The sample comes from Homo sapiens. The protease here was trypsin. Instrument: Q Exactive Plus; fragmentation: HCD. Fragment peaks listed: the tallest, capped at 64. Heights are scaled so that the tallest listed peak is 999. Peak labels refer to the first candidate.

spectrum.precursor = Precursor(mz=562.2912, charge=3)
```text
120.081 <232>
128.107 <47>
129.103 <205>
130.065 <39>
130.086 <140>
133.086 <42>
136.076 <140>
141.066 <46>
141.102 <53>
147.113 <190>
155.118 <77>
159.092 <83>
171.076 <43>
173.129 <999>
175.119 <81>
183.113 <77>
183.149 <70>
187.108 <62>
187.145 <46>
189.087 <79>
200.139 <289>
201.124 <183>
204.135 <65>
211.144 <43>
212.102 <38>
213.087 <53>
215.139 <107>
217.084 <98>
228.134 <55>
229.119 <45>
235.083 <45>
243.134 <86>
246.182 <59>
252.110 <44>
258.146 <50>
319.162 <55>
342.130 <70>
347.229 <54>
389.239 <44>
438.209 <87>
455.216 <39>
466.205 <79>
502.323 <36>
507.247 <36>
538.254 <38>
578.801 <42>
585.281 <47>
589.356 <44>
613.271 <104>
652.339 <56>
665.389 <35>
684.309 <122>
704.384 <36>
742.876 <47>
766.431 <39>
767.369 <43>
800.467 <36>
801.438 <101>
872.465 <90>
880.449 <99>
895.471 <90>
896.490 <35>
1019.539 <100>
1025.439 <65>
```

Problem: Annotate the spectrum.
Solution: {"y1": 147.113, "y2": 246.182, "y3": 347.229, "y5": 589.356, "y6": 704.384, "y7": 801.438, "y8": 872.465, "y9": 1019.539, "y10++": 578.801, "y13++": 742.876, "b2": 201.124, "b11++": 613.271, "y1-H2O": 129.103, "y1-NH3": 130.086, "b2-H2O": 183.113, "a2": 173.129, "int. LT-CO": 187.145, "int. PD": 213.087, "int. LT": 215.139, "int. LD": 229.119, "int. EL": 243.134, "int. NH": 252.110, "int. PDE": 342.130, "int. PDEL": 455.216, "int. DVNH": 466.205, "imm F": 120.081}

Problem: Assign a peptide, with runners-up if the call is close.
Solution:
* SLDVNHFAPDELTVK [0.99]

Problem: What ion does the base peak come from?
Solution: m/z 173.129 represents a2, namely the first 2 residues (SL), charge 1+, minus CO.